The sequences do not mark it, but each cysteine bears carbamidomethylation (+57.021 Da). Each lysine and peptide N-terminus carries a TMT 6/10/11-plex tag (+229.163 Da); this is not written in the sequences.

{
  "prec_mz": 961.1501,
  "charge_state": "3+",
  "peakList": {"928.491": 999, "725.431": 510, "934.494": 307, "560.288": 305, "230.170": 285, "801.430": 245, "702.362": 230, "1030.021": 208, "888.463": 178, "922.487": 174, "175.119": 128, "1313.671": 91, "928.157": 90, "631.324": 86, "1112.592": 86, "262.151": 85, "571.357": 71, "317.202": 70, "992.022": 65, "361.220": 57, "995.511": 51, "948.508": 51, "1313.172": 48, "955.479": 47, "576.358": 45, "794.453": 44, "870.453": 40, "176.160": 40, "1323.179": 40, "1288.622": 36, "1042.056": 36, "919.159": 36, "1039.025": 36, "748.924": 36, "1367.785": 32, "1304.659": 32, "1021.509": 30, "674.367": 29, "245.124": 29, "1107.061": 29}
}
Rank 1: SQDAAVSPSSEQSEKS[Phospho]PGPIVSR
Confidence: confident
Also possible: -
Modified residues: phosphorylation on S16; Error: +0.4 ppm; Intensity explained: 80%; Precursor neutral mass: 2880.428 Da; Residues whose order the peaks leave open: Q2-D3, P8-E11, Q12-K15, P17-G18, P19-I20
Explained peaks: y1 = 175.119; whole tag = 230.170; y2-NH3 = 245.124; y2 = 262.151; b1 = 317.202; y3 = 361.220; b3 = 560.288; y5 = 571.357; y9-H3PO4++ = 576.358; b4 = 631.324; a5 = 674.367; b5 = 702.362; y7 = 725.431; y8-H3PO4 = 794.453; b6 = 801.430; b7-H2O = 870.453; b7 = 888.463; precursor-H3PO4+++ = 928.491; y16-H3PO4++ = 948.508; precursor-NH3+++ = 955.479; y17-H3PO4++ = 992.022; b15++ = 995.511; b16-H3PO4++ = 1030.021; b18-H3PO4++ = 1107.061; y20-H3PO4++ = 1112.592; b11 = 1288.622; y11-H3PO4 = 1367.785

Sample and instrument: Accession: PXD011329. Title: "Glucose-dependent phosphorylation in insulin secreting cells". This one is from Rattus norvegicus. Recorded for this sample: strain: INS-1E; material: cell lysate; medium: Krebs-Ringer bicarbonate HEPES buffer; extract: TiO2 phosphopeptide-enriched; multiplexed conditions: high glucose 16.7 mM and low glucose 2.5 mM at 5, 30 and 60 min. The proteins were cleaved with trypsin. Recorded on LTQ Orbitrap Elite.